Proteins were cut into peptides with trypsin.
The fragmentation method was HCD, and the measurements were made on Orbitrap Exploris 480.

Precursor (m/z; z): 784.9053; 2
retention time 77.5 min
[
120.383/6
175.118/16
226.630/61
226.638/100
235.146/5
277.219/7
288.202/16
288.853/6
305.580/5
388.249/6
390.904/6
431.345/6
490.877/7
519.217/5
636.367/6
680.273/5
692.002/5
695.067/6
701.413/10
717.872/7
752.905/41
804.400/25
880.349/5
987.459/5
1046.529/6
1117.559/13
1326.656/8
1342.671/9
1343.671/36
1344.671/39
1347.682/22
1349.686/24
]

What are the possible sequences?
(+304.21)-M(+15.99)ALEGQMAELR (confident, 99%)

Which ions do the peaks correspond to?
m/z 175.118: y1
m/z 288.202: y2
m/z 636.367: b3
m/z 701.413: b4-CH4SO
m/z 752.905: precursor-CH4SO++
m/z 804.400: y7
m/z 1046.529: y9
m/z 1117.559: y10

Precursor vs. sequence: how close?
From the calculated m/z, 784.9084, an error of -4.0 ppm follows.

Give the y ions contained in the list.
y1, y2, y7, y9 and y10.

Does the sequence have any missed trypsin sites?
None present.

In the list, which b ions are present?
b3.